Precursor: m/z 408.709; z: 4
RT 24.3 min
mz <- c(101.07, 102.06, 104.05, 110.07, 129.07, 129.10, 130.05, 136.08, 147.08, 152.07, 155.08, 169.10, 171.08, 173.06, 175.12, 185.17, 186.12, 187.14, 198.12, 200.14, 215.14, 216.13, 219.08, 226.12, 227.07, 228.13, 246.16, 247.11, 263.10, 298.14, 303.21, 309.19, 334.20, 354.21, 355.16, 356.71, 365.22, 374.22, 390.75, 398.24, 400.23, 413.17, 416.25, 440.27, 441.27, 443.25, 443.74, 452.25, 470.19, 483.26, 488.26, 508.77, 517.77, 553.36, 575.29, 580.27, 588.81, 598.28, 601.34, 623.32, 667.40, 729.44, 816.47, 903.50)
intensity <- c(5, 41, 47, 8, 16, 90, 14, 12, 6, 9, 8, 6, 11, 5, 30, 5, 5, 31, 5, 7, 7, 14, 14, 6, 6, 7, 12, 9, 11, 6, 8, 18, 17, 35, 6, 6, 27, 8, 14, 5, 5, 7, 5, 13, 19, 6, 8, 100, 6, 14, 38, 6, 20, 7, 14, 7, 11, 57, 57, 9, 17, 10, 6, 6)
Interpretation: KGPAEDMSSKLNQAR (prob. 0.99)
Modified residues: none
Molecular formula: C66H114N22O24S
Cleavages seen: 12 of 14
Source protein: Cytoskeleton-associated protein 5 (CKAP5, Q14008)
Protein's organism: Homo sapiens
Observed mass: 1630.807 Da
Residues whose order the peaks leave open: K1-G2, P3-A4
Annotation: immonium Q 101.07; immonium E 102.06; immonium M 104.05; int(GP) 155.08; b2-NH3 169.10; y1 175.12; b2 186.12; int(SK-H2O) 198.12; int(LN-CO) 200.14; int(SK) 216.13; int(MS) 219.08; int(GPA) 226.12; int(LN) 228.13; y2 246.16; int(PAE) 298.14; b4 354.21; int(GPAE) 355.16; y6-NH3 2+ 356.71; y6 2+ 365.22; y3 374.22; y7-NH3 2+ 400.23; int(PAED) 413.17; int(SSKL) 416.25; y8-H2O 2+ 443.25; y8-NH3 2+ 443.74; y8 2+ 452.25; b5 483.26; y4 488.26; y9-H2O 2+ 508.77; y9 2+ 517.77; y10 2+ 575.29; b6-H2O 580.27; b6 598.28; y5 601.34; y6 729.44; y7 816.47; y8 903.50

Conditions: The origin of the sample is Homo sapiens. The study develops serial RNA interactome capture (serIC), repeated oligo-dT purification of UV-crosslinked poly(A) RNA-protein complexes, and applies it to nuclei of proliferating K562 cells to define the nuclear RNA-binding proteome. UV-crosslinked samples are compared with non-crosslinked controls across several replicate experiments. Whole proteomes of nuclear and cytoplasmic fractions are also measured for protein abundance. The sample: strain: K562; material: cytoplasmic fraction; extract: total protein; method: nanoLC-MS/MS Q Exactive Plus, data-dependent. The peptides result from digestion with trypsin. The experiment used HCD for fragmentation.